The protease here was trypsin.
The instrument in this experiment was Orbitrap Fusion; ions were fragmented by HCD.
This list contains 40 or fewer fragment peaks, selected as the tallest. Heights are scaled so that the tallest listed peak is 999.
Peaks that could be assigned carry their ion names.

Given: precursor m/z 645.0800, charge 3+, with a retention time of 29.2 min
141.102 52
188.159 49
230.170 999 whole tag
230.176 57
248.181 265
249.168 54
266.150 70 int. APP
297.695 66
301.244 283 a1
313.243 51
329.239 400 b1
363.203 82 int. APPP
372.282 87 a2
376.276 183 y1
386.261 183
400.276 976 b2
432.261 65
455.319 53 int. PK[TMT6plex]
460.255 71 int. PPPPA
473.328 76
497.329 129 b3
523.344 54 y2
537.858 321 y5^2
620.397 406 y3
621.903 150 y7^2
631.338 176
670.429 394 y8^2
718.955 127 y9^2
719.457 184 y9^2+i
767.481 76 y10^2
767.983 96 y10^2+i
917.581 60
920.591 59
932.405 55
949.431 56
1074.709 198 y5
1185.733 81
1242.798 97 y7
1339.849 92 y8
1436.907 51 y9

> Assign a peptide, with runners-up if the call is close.
[TMT6plex]-VAPPPPAPK[TMT6plex]PFK[TMT6plex], 0.99

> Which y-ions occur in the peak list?
y1, y2, y3, y5, y7, y8, y9 and y10.

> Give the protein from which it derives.
Arf-GAP with GTPase, ANK repeat and PH domain-containing protein 2 (Agap2, Q8CGU4), residues 180 to 191.

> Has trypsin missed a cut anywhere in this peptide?
No missed sites.